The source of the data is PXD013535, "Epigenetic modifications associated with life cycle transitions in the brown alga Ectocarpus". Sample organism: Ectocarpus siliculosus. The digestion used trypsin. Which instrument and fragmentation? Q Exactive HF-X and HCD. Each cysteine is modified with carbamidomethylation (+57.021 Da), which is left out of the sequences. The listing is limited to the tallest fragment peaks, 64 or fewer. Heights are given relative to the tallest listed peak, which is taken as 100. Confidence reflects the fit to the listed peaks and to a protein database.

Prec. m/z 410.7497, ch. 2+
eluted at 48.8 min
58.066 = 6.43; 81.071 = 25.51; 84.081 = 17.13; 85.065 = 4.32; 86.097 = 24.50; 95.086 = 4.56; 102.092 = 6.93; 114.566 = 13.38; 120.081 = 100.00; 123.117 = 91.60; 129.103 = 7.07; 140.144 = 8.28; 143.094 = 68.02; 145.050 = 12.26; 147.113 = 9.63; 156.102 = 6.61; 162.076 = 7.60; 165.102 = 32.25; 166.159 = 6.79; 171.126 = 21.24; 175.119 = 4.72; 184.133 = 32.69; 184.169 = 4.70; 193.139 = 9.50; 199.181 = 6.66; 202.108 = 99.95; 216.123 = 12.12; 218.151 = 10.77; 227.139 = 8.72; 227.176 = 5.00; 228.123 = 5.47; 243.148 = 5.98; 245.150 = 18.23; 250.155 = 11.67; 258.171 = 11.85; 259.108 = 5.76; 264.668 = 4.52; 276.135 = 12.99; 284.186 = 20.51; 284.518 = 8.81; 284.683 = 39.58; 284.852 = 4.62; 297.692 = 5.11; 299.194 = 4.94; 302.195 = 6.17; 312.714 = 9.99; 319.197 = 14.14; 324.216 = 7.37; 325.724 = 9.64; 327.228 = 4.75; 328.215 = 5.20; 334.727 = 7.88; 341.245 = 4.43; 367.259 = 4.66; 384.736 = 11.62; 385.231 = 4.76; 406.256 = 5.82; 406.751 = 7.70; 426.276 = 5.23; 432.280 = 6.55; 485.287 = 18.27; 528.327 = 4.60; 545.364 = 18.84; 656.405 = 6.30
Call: FQLLTAK (firm, 99%)
Mods: none; Formula: C39H65N9O10; Calculated monoisotopic mass: 819.4854 Da; Backbone bonds with an ion: 5 of 6; Protein match: Obg-like ATPase 1 (OLA1, D8LSE9); Stretches of unproven order: F1-Q2
Assignments: Imm-F at 120.08, Imm-L/I at 86.10, y5 at 545.36, Imm-K-NH3 at 84.08, y3 at 319.20, b2 at 276.14, y2 at 218.15, y1 at 147.11, y1-H2O at 129.10, y4 at 432.28, y6-NH3 at 656.41, b2-NH3 at 259.11, y6-H2O++ at 328.22